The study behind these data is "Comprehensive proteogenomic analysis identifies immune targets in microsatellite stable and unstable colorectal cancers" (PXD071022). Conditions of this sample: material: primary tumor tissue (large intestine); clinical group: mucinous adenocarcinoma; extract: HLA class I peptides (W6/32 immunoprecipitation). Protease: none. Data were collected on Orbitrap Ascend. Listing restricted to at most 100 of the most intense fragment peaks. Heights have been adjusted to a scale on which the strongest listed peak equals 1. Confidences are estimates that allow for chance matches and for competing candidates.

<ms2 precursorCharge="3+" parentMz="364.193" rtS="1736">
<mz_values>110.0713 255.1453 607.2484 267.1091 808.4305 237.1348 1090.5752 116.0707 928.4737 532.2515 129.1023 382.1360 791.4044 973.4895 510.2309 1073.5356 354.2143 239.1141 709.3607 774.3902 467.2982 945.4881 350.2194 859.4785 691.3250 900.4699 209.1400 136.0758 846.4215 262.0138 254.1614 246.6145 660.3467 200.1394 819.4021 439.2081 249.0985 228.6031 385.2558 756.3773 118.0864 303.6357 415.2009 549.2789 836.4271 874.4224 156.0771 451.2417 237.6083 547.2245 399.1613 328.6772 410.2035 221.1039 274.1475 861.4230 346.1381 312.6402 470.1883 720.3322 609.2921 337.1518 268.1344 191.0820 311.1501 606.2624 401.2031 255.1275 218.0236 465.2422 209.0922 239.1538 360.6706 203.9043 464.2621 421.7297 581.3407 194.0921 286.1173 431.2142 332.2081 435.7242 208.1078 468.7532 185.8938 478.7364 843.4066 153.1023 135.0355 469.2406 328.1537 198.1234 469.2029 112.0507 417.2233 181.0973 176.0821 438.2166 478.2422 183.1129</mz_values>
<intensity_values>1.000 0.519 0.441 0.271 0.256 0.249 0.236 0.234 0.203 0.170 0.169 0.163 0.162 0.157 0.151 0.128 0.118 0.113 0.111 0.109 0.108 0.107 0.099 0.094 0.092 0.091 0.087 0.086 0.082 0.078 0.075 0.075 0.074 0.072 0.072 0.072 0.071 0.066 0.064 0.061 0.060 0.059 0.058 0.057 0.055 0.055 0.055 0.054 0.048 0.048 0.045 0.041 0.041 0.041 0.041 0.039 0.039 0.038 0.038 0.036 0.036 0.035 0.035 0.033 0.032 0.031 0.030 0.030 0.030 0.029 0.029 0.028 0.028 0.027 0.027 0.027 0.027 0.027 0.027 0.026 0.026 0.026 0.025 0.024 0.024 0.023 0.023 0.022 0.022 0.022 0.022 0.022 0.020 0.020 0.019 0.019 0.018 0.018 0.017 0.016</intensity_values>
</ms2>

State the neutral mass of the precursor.
Computed: 1089.557 Da. Method: (m/z − 1.00728) × 3.

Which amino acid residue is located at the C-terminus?
V (valine).

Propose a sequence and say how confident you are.
HEDKNLVHV
Estimated probability: 0.99
Alternatives: none found

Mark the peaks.
110.0713 H immonium
118.0864 y1
237.1348 y2-H2O
239.1141 a2
246.6145 b4-H2O 2+
249.0985 b2-H2O
255.1453 y2
267.1091 b2
303.6357 b5-H2O 2+
312.6402 b5 2+
350.2194 internal LVH
354.2143 y3
360.6706 b6-NH3 2+
382.1360 b3
410.2035 b7-NH3 2+
464.2621 internal NLVH
467.2982 y4
478.2422 b8-H2O 2+
478.7364 b8-NH3 2+
510.2309 b4
581.3407 y5
606.2624 b5-H2O
607.2484 b5-NH3
720.3322 b6-NH3
808.4305 a7
819.4021 b7-NH3
836.4271 b7
945.4881 a8
973.4895 b8

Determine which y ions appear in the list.
y1, y2, y3, y4 and y5.

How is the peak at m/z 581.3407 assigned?
It is y5 at m/z 581.3407: the last 5 residues (NLVHV), charge 1+.

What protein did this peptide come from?
Protein FAM118B (FAM118B, Q9BPY3), residues 95 to 103.